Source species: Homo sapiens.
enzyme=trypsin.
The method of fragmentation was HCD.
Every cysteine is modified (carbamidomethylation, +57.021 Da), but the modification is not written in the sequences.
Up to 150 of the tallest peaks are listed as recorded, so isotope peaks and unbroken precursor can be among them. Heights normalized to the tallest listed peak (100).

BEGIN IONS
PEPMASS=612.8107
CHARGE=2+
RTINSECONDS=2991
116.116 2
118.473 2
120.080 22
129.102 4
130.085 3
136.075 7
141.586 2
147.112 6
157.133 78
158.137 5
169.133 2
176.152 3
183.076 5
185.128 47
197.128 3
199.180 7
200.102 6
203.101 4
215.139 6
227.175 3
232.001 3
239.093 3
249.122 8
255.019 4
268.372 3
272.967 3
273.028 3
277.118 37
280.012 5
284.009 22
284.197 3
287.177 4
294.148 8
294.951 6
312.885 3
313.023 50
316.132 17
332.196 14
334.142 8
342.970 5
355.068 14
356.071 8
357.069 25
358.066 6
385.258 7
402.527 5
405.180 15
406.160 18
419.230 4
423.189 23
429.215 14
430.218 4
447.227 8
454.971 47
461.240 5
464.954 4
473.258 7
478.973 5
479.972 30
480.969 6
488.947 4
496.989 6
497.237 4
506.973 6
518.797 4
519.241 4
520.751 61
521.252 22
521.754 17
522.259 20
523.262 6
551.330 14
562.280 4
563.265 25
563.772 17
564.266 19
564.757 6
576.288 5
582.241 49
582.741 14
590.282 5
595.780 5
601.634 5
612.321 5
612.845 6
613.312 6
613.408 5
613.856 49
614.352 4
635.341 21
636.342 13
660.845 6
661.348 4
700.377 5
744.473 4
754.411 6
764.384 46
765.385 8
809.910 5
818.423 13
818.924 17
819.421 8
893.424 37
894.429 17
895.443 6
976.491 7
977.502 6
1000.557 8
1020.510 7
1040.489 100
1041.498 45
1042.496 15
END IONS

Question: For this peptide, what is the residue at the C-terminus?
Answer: That is lysine (K).

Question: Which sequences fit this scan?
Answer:
  AIFEELVEM(ox)K: 99%

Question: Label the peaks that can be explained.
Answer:
120.080 → imm(F)
129.102 → y1-H2O
130.085 → y1-NH3
147.112 → y1
157.133 → a2
158.137 → a2 13C
185.128 → b2
277.118 → y2-NH3
294.148 → y2
332.196 → b3
405.180 → y3-H2O
406.160 → y3-NH3
423.189 → y3
461.240 → b4
519.241 → internal IFEE
520.751 → y8²⁺
521.252 → y8²⁺ 13C
521.754 → y8²⁺ 13C2
522.259 → y8²⁺ 13C3
590.282 → b5
635.341 → y5
636.342 → y5 13C
764.384 → y6
765.385 → y6 13C
893.424 → y7
894.429 → y7 13C
976.491 → y8-CH4SO
977.502 → y8-CH4SO 13C
1040.489 → y8
1041.498 → y8 13C
1042.496 → y8 13C2

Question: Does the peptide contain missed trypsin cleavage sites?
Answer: No site was missed.

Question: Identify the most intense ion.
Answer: The signal at m/z 1040.489 is annotated y8: the last 8 residues (FEELVEMK), charge 1+.

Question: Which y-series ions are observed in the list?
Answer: y1, y2, y3, y5, y6, y7 and y8.

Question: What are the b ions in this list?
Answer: b2, b3, b4 and b5.